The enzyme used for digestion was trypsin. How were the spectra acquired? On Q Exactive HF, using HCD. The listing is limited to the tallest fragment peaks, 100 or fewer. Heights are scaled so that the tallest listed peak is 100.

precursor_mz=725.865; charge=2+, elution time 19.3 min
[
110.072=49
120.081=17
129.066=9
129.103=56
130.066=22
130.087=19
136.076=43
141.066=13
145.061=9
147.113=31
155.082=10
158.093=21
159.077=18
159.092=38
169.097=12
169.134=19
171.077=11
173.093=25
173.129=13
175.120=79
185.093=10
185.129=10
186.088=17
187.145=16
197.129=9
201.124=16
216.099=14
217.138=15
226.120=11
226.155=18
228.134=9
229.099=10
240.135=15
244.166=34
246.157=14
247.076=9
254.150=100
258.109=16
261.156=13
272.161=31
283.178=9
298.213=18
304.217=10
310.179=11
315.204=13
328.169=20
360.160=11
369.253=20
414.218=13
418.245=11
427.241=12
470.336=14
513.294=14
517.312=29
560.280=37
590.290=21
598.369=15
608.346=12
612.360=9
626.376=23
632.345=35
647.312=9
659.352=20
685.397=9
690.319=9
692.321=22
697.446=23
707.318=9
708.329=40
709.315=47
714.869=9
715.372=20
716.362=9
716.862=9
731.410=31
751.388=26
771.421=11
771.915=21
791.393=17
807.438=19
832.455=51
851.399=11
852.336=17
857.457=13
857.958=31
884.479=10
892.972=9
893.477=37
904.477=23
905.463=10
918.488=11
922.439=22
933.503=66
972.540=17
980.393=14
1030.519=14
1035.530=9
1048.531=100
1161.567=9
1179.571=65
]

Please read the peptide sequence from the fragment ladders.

Taking the precursor at m/z 725.865 with its charge of 2+, we get a neutral mass of 1449.715 Da.

Reading the y ions from the C-terminus, with water plus a proton (19.018) as the start:
y1 175.120: +156.102 = R
y3 418.245: +243.125 = possibly D + K, or R + S (order not shown)
y4 517.312: +99.067 = V
y5 632.345: +115.033 = D
y6 731.410: +99.065 = V
y7 832.455: +101.045 = T
y8 933.503: +101.048 = T
y9 1048.531: +115.028 = D
y10 1179.571: +131.040 = M
Last y ion to MH+: 271.15 = an unread stretch

b series from the N-terminal end, starting value H+ (1.007):
b2 159.077: +158.070 = possibly A + S, or G + T (order not shown)
b3 272.161: +113.084 = L/I

Sequence with mass gaps: {158.070}LMDTTVDV{243.125}R. I and L are not distinguished.

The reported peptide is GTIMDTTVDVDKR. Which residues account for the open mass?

- GT: calculated 158.069, observed 158.070
- DK: calculated 243.122, observed 243.125
The peptide's calculated mass is 1449.713 Da.

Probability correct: 99%
Explained peaks: 254.150 [b(3)-H2O] | 1048.531 [y(9)] | 175.120 [y(1)] | 933.503 [y(8)] | 1179.571 [y(10)] | 832.455 [y(7)] | 632.345 [y(5)] | 244.166 [a(3)] | 731.410 [y(6)] | 272.161 [b(3)] | 517.312 [y(4)] | 158.093 [y(1)-NH3] | 590.290 [y(10)++] | 159.077 [b(2)] | 1030.519 [y(9)-H2O] | 141.066 [b(2)-H2O] | 360.160 [int(IMD)] | 418.245 [y(3)] | 716.862 [p-H2O++] | 1161.567 [y(10)-H2O]